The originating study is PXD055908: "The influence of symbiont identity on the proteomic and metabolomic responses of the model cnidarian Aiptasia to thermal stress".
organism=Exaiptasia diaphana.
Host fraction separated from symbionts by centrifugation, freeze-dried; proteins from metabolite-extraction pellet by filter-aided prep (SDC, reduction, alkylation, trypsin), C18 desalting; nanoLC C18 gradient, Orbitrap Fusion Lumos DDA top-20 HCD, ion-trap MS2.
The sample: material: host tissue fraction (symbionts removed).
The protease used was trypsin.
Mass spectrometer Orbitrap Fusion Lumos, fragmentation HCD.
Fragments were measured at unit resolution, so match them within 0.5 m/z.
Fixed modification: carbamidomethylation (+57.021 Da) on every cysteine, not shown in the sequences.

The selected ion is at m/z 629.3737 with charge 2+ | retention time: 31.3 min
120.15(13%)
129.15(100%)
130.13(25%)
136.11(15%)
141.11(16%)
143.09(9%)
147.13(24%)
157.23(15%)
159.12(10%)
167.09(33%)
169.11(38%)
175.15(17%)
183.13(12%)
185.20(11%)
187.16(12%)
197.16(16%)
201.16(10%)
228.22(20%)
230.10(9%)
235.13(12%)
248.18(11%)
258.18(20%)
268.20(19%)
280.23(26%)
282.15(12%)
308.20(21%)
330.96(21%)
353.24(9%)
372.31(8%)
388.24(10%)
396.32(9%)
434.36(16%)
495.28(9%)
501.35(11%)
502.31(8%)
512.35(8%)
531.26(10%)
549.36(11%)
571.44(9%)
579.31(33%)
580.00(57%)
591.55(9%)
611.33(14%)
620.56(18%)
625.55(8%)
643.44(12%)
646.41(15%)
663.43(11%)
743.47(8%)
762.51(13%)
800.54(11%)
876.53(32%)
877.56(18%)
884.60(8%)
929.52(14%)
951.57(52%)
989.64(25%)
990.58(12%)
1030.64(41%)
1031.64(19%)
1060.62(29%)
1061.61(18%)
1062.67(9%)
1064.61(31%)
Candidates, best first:
- VKTEAIDLLQK, probability 0.99
Elemental formula: C56H100N14O18
Monoisotopic mass: 1256.7340 Da
Explained intensity: 30%
From protein: Tetraspanin (A0A913Y0W8)
Residues: 40-50
Measured neutral mass: 1256.733 Da
Order taken from the database: A5-D7, L9-Q10
Annotated peaks: 147.13: y1; 388.24: y3; 501.35: y4; 800.54: y7; 929.52: y8; 1030.64: y9; 580.00: y10++; 228.22: b2; 129.15: y1-H2O; 258.18: y2-NH3; 512.35: b5-NH3; 620.56: prec-H2O++; 1031.64: y9 iso1